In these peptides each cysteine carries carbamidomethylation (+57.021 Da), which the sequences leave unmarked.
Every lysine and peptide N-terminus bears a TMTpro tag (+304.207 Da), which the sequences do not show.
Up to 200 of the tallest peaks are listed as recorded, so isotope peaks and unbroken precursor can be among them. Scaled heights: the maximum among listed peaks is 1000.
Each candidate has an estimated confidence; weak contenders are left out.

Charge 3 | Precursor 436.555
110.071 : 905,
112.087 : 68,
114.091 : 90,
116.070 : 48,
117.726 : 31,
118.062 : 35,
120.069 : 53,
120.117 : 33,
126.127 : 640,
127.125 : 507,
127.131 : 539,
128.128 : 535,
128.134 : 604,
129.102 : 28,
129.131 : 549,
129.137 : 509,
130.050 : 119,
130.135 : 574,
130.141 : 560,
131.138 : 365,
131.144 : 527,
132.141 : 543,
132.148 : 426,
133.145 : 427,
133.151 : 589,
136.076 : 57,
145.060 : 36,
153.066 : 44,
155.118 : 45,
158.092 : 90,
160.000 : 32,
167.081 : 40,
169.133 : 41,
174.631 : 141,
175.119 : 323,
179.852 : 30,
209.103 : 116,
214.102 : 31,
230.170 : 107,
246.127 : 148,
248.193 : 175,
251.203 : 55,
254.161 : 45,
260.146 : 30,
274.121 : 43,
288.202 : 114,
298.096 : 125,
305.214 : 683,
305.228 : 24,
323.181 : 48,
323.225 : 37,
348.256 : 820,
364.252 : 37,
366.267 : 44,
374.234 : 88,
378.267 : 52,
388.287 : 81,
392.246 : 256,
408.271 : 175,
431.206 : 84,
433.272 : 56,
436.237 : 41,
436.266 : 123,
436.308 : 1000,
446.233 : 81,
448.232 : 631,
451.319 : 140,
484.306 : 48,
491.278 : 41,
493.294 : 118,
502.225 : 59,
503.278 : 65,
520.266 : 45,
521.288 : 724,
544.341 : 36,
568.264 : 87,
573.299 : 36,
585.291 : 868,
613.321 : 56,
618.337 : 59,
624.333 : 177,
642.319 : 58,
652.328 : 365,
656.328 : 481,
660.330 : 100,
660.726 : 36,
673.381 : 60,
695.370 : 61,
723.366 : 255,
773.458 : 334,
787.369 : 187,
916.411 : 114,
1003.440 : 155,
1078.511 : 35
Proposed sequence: SEMAHCLR
Estimated probability: 0.99
Could also be: n/a
Bond coverage: 7 of 7
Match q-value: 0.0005
Protein match: Probable proton-coupled zinc antiporter SLC30A3 (Slc30a3, Q6QIX3)
Residues: 374-381
Order taken from the database: none
Ions assigned:
mz,ion
110.071,H immonium
112.087,R-NH3 immonium
126.127,reporter
127.125,reporter
127.131,reporter
128.128,reporter
128.134,reporter
129.131,reporter
129.137,reporter
130.135,reporter
130.141,reporter
131.138,reporter
131.144,reporter
132.141,reporter
132.148,reporter
133.145,reporter
133.151,reporter
158.092,y1-NH3
175.119,y1
209.103,internal AH
246.127,internal CL-CO
274.121,internal CL
288.202,y2
298.096,internal HC
305.214,cleaved tag
364.252,a1
392.246,b1
431.206,y3-NH3
448.232,y3
493.294,a2
503.278,b2-H2O
521.288,b2
568.264,y4-NH3
585.291,y4
624.333,a3
652.328,b3
656.328,y5
695.370,a4
723.366,b4
787.369,y6
916.411,y7

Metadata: The sample originates from Rattus norvegicus. Experimental condition: material: hippocampus; time: aged (70 weeks old at start); extract: phosphopeptide enrichment; tmt mix: ethanol gavage and water gavage rats; fraction: 11. Cleavage enzyme: trypsin. Instrument for these spectra: Q Exactive HF.